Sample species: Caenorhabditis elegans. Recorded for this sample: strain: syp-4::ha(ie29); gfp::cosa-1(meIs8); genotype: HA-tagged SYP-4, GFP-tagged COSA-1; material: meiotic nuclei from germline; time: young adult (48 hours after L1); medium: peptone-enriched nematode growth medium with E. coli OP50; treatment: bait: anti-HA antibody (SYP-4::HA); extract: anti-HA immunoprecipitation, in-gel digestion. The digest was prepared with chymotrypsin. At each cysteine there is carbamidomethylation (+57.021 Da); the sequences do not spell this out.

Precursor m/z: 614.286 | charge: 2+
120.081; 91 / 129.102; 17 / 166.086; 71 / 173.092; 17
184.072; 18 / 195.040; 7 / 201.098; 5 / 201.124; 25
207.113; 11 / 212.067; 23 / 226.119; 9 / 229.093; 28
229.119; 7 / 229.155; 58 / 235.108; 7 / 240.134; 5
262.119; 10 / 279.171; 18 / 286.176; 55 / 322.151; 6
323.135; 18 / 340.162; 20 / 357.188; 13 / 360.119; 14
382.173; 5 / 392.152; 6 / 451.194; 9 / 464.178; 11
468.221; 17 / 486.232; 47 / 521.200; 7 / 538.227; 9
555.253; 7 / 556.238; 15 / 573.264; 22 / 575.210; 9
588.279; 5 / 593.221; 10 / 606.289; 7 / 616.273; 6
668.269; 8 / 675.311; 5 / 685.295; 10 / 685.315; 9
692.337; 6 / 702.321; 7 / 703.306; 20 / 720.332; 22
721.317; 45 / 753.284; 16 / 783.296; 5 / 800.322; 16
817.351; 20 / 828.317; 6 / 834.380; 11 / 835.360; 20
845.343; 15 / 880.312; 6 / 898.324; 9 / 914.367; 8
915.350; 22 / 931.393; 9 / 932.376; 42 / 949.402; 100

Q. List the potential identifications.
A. NNKESFNDLF
Certainty: secure

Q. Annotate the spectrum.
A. [(166.09, "y1+"), (279.17, "y2+"), (229.09, "b2+"), (357.19, "b3+"), (486.23, "b4+"), (573.26, "b5+"), (720.33, "b6+"), (834.38, "b7+"), (949.40, "b8+"), (212.07, "b2-NH3+"), (340.16, "b3-NH3+"), (468.22, "b4-H2O+"), (555.25, "b5-H2O+"), (556.24, "b5-NH3+"), (702.32, "b6-H2O+"), (703.31, "b6-NH3+"), (817.35, "b7-NH3+"), (931.39, "b8-H2O+"), (932.38, "b8-NH3+"), (201.10, "a2+"), (692.34, "a6+"), (201.12, "internal DL-CO"), (207.11, "internal SF-CO"), (229.12, "internal DL"), (235.11, "internal SF"), (262.12, "internal FN"), (464.18, "internal SFND"), (120.08, "imm(F)")]

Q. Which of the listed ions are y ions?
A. y1 and y2.